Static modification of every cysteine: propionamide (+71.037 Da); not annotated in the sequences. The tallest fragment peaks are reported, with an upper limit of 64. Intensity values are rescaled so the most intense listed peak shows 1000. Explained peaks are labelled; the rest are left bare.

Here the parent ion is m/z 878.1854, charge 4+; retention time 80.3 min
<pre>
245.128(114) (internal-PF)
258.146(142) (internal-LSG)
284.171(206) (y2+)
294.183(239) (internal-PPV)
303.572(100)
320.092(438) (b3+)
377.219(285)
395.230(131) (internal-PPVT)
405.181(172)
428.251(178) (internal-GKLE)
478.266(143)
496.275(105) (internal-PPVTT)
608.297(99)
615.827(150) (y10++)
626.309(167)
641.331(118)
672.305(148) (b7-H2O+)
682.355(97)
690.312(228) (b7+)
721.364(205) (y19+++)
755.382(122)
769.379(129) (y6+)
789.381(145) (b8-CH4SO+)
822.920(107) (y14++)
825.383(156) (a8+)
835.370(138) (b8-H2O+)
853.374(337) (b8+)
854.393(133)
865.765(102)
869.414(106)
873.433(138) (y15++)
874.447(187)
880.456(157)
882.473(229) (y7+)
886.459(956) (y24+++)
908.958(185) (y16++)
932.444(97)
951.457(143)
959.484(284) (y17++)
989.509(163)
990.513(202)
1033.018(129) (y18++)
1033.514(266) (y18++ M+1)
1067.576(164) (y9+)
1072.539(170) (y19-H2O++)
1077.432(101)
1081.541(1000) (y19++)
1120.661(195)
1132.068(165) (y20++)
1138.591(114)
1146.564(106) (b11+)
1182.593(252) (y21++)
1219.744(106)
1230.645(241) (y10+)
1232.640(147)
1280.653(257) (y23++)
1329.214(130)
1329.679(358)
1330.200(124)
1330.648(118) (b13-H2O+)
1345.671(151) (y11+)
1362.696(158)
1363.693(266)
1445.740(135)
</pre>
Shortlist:
1) GM[Oxidation]DLSGIYPPVTTPFTATAEVDYGKLEENLHK [99%]
Error: +1.5 ppm
Intensity explained: 65%
Cleavages seen: 18 of 31
Taxon: Bos taurus
Order not shown by the fragments: G1-D3, L4-I7, P10-V11, A19-V21, G24-K25, E27-L30, H31-K32

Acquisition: Taxonomy: Bos taurus. Cleaved with trypsin. Acquisition was done on Q Exactive HF.